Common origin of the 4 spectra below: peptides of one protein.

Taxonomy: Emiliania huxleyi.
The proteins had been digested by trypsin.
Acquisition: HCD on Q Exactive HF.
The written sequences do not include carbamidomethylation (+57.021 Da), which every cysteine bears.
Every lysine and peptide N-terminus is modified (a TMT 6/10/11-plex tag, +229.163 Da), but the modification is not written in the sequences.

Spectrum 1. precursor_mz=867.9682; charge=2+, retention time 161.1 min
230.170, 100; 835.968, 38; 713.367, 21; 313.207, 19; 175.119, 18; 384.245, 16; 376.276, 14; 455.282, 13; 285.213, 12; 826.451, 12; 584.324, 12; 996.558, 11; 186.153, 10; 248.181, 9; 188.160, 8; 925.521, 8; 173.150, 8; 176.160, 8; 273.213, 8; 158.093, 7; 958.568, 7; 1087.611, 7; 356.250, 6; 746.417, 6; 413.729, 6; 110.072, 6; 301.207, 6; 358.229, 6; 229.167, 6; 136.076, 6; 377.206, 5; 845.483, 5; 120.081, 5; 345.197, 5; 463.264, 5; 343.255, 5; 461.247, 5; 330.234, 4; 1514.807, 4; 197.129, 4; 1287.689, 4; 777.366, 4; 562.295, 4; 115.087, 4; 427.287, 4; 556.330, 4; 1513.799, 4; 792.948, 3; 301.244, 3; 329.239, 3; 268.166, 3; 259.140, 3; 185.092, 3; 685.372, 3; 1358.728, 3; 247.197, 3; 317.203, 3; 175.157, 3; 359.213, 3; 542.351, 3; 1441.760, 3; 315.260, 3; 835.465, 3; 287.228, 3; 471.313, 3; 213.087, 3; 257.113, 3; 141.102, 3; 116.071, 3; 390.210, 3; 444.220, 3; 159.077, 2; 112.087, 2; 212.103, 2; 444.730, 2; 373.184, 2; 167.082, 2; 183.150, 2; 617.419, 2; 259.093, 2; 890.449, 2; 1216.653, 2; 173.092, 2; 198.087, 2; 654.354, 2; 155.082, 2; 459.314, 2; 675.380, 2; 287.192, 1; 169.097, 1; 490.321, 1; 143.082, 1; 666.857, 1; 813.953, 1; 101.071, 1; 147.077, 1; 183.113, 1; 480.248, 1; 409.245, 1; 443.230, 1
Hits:
* M(ox)AAEEIVALTAGGTR (prob. 0.99)
Ions assigned: 112.087 = imm. R-NH3; 158.093 = y1-NH3; 175.119 = y1; 230.170 = whole tag; 259.140 = y2-NH3; 373.184 = y4-NH3; 377.206 = b1; 384.245 = b2-CH4SO; 390.210 = y4; 444.220 = y5-NH3; 455.282 = b3-CH4SO; 461.247 = y5; 562.295 = y6; 584.324 = b4-CH4SO; 675.380 = y7; 713.367 = b5-CH4SO; 746.417 = y8; 777.366 = b5; 826.451 = b6-CH4SO; 835.968 = p-CH4SO(2+); 845.483 = y9; 890.449 = b6; 925.521 = b7-CH4SO; 958.568 = y10; 996.558 = b8-CH4SO; 1087.611 = y11; 1216.653 = y12; 1287.689 = y13; 1358.728 = y14; 1441.760 = b13-H2O

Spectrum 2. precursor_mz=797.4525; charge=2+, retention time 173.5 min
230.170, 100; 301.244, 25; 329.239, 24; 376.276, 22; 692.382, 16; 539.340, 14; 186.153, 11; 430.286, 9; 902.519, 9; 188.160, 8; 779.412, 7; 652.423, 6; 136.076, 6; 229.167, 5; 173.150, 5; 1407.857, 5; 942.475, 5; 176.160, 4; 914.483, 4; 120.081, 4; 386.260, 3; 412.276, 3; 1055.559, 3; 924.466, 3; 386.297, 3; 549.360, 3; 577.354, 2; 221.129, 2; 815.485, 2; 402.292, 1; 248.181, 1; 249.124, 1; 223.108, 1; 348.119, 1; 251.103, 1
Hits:
* VTFDSYLYK (prob. 0.99)
Ions assigned: 120.081 = imm. F; 136.076 = imm. Y; 221.129 = TF-CO internal; 223.108 = SY-CO internal; 230.170 = whole tag; 249.124 = TF internal; 251.103 = SY internal; 301.244 = a1; 329.239 = b1; 376.276 = y1; 402.292 = a2; 412.276 = b2-H2O; 430.286 = b2; 539.340 = y2; 549.360 = a3; 577.354 = b3; 652.423 = y3; 692.382 = b4; 779.412 = b5; 815.485 = y4; 902.519 = y5; 914.483 = a6; 924.466 = b6-H2O; 942.475 = b6; 1055.559 = b7

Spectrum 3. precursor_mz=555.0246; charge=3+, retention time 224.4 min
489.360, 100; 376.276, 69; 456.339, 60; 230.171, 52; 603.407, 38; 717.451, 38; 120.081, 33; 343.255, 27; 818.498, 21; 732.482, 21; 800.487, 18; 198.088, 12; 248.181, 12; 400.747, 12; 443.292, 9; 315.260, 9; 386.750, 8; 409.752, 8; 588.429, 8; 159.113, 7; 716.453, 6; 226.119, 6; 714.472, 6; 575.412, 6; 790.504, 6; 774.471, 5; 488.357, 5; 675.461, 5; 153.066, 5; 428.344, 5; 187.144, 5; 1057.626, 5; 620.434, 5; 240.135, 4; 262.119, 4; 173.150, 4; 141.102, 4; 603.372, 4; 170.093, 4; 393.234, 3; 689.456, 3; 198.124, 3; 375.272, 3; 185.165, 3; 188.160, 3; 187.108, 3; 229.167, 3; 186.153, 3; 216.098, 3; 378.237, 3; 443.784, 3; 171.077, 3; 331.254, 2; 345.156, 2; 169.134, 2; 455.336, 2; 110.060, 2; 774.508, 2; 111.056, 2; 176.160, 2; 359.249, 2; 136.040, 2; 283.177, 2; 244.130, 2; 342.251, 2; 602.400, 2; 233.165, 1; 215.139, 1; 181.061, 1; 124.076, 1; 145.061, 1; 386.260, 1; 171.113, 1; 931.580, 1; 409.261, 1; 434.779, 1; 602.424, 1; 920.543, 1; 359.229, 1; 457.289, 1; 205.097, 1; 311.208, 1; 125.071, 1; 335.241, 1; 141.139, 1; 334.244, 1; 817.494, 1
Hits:
* LLFNTIGSVIK (prob. 0.99)
Ions assigned: 120.081 = imm. F; 145.061 = GS internal; 159.113 = SV-CO internal; 171.113 = IG internal; 187.108 = SV internal; 187.144 = TI-CO internal; 198.088 = NT-H2O internal; 215.139 = TI internal; 216.098 = NT internal; 226.119 = GSV-H2O internal; 230.171 = whole tag; 244.130 = GSV internal; 262.119 = FN internal; 315.260 = a1; 343.255 = b1; 359.249 = y1-NH3; 376.276 = y1; 428.344 = a2; 456.339 = b2; 489.360 = y2; 575.412 = a3; 588.429 = y3; 603.407 = b3; 675.461 = y4; 689.456 = a4; 714.472 = y5-H2O; 717.451 = b4; 732.482 = y5; 790.504 = a5; 800.487 = b5-H2O; 818.498 = b5; 931.580 = b6; 1057.626 = b8-H2O

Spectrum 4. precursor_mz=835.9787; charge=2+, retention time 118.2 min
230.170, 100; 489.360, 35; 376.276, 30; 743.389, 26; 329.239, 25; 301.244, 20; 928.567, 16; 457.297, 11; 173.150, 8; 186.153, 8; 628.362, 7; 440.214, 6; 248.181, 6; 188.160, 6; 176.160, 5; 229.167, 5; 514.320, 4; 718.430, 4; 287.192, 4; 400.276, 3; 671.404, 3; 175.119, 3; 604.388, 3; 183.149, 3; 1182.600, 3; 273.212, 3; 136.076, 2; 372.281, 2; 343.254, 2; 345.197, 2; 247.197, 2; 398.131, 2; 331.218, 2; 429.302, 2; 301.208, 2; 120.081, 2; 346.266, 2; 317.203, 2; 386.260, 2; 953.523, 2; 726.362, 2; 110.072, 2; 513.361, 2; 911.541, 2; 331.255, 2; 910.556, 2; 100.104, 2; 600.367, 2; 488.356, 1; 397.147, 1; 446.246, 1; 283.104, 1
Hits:
* VQGNDPINDIK (prob. 0.99)
Ions assigned: 230.170 = whole tag; 301.244 = a1; 329.239 = b1; 376.276 = y1; 429.302 = a2; 440.214 = NDPI internal; 457.297 = b2; 489.360 = y2; 514.320 = b3; 600.367 = a4; 604.388 = y3; 628.362 = b4; 718.430 = y4; 726.362 = b5-NH3; 743.389 = b5; 910.556 = y6-H2O; 911.541 = y6-NH3; 928.567 = y6; 953.523 = b7; 1182.600 = b9

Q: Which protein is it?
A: Geranylgeranyl diphosphate reductase, chloroplastic (EMIHUDRAFT_432259, R1C779).

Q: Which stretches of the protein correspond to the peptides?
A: MAAEEIVALTAGGTR (334-348), VTFDSYLYK (403-411), VQGNDPINDIK (413-423), LLFNTIGSVIK (424-434).

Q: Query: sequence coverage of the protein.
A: Coverage 10% (46/455 residues).